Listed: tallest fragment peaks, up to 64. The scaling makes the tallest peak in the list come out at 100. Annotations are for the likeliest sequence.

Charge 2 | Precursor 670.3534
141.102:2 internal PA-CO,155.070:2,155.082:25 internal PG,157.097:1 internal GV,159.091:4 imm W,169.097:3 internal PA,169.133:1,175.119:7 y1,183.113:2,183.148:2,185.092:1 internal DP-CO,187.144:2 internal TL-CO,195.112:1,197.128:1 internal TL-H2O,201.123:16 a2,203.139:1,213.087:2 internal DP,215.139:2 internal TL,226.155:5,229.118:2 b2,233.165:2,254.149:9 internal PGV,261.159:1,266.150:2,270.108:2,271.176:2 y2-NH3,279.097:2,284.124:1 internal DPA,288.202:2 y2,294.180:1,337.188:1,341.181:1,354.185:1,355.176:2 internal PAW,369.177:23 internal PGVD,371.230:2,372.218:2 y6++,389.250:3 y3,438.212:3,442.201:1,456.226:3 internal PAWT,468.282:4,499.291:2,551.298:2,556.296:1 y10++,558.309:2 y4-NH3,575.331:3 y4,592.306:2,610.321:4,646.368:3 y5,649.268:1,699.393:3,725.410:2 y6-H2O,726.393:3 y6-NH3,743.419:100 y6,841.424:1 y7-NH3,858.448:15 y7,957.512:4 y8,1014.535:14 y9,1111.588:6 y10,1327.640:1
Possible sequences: {"DLPGVDPAWTLR": "secure, 99%"}
Theoretical neutral mass: 1338.6932 Da | Bonds covered: 10 of 11 | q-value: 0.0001 | Source protein: NEDD8-activating enzyme E1 catalytic subunit (MMYC01_204584, A0A175W580) | Position in protein: 346-357 | Residues the ladder does not order: D1-L2

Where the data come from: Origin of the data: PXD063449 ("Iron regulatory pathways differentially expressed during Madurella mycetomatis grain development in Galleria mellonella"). Organism(s): Madurella mycetomatis. The sample: strain: MM55; material: mycelia; treatment: iron limitation; time: 7 days; medium: iron-deplete yeast nitrogen base with glucose and glutamine, pH 6.5; extract: SDS lysate, FASP tryptic digest. Proteins were proteolysed with trypsin. The peptide ions were fragmented by HCD; the mass spectrometer was Q Exactive.